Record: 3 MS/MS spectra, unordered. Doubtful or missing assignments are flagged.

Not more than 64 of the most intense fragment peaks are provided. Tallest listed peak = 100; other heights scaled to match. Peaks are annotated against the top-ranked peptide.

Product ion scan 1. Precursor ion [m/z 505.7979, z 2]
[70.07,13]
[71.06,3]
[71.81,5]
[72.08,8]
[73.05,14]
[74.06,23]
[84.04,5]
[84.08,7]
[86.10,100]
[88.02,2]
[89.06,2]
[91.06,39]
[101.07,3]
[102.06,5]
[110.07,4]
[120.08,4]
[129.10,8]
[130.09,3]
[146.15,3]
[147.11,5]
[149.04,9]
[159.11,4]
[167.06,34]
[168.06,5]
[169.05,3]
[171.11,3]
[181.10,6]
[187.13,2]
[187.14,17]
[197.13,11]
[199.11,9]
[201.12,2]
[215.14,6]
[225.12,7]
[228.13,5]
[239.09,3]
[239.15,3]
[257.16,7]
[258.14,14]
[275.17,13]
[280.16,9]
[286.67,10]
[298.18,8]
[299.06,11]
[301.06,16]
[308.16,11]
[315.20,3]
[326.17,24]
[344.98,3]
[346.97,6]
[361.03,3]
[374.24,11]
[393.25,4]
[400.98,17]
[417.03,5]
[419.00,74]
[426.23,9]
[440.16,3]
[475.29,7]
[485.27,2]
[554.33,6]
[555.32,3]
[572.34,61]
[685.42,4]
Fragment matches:
- y1, 147.11
- y2, 275.17
- y3, 374.24
- y4, 475.29
- y5, 572.34
- y5^2, 286.67
- y6, 685.42
- b2, 225.12
- b3, 326.17
- y1-H2O, 129.10
- y1-NH3, 130.09
- y2-H2O, 257.16
- y2-NH3, 258.14
- y5-H2O, 554.33
- b3-H2O, 308.16
- a1, 84.04
- a2, 197.13
- a3, 298.18
- PT-CO internal, 171.11
- PT-H2O internal, 181.10
- IT-CO internal, 187.14
- PT internal, 199.11
- TV internal, 201.12
- IT internal, 215.14
- VQ internal, 228.13
- PTVQ internal, 426.23
- imm(P), 70.07
- imm(V), 72.08
- imm(T), 74.06
- imm(K-NH3), 84.08
- imm(L/I), 86.10
- imm(Q), 101.07
Leading candidate: [Gln->pyro-Glu]-QITLPTVQK (confidence 99%)

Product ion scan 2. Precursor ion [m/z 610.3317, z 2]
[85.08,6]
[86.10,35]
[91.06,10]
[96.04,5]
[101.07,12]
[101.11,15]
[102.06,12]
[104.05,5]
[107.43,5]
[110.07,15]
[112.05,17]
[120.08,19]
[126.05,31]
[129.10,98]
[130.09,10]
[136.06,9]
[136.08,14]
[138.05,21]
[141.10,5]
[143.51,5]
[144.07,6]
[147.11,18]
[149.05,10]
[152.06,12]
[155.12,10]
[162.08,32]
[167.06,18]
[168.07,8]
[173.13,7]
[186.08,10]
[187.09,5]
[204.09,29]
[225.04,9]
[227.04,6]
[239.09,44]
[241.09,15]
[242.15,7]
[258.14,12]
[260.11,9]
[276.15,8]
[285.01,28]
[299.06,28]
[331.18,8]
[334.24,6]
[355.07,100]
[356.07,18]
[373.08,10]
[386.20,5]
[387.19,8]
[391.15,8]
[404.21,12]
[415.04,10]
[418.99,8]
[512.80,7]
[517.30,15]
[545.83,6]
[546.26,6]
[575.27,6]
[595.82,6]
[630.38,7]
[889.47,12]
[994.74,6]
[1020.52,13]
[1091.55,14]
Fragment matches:
- y1, 147.11
- y2, 276.15
- y3, 404.21
- y4, 517.30
- y5, 630.38
- y7, 889.47
- y8, 1020.52
- y9, 1091.55
- b3, 331.18
- y1-H2O, 129.10
- y1-NH3, 130.09
- y2-H2O, 258.14
- y3-H2O, 386.20
- y3-NH3, 387.19
- a1, 101.11
- MMQ internal, 391.15
- imm(L/I), 86.10
- imm(Q), 101.07
- imm(E), 102.06
- imm(M), 104.05
Leading candidate: KAMMQILQEK (confidence 99%)

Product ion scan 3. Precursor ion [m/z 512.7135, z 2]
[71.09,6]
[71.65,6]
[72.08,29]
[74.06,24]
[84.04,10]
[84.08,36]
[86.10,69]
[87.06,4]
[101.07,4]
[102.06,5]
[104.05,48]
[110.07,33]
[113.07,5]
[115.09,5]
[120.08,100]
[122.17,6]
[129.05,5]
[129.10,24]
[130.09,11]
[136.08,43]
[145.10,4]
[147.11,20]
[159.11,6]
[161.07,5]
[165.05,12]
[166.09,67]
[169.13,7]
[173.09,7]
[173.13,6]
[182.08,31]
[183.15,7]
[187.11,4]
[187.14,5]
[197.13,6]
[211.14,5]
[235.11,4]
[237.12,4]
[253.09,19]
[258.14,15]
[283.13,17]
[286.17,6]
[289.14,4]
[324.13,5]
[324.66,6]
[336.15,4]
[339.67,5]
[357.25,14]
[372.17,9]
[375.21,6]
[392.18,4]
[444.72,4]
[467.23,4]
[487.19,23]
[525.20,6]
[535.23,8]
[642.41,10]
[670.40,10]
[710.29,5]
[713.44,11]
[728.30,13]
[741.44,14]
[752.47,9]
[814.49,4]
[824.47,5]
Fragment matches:
- y1, 166.09
- b2, 235.11
- b3, 372.17
- b4, 487.19
- b7, 728.30
- b7-H2O, 710.29
- AHD internal, 324.13
- imm(M), 104.05
- imm(H), 110.07
- imm(F), 120.08
- imm(Y), 136.08
Leading candidate: YAHDPSGMF (confidence 80%)

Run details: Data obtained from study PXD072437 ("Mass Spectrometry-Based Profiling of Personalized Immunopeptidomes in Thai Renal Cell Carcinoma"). The sample under study is from Homo sapiens. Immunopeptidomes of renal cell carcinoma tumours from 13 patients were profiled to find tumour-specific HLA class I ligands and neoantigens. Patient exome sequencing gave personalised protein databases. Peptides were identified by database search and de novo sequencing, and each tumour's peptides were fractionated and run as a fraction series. There was no protease digestion in this experiment. Instrument used: Q Exactive HF.